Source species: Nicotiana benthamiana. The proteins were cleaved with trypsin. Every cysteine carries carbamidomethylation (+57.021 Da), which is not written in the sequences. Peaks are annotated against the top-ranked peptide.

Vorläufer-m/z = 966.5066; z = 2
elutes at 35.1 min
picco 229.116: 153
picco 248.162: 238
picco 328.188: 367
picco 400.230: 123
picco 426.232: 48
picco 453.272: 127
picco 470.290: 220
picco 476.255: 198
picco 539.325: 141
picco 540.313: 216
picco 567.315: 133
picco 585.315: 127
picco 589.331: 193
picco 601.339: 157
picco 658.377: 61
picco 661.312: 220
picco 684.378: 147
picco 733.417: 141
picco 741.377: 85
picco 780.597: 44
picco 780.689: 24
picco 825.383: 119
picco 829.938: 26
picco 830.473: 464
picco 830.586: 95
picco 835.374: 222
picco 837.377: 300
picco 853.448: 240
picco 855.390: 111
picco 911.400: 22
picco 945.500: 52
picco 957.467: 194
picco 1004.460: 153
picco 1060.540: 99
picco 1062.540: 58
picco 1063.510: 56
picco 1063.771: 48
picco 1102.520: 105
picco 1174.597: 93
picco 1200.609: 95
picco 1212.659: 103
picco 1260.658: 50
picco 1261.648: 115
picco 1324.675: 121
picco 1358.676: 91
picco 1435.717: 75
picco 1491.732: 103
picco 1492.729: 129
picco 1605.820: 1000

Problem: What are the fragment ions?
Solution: y(2) +TK 248.162; y(6) 733.417; y(7) +P 830.473; y(8) +D 945.500; y(9) +D 1060.540; y(11) +SL 1260.658; y(14) +GSS 1491.732; b(2) +EV 229.116; b(3) +V 328.188; b(6) +LGS 585.315; b(11) 1102.520; b(6)-H2O 567.315; b(8)-H2O 741.377; y(14)+i 1492.729

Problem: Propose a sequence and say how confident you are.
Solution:
* EVVLGSSSLDDPPQFITK | 99%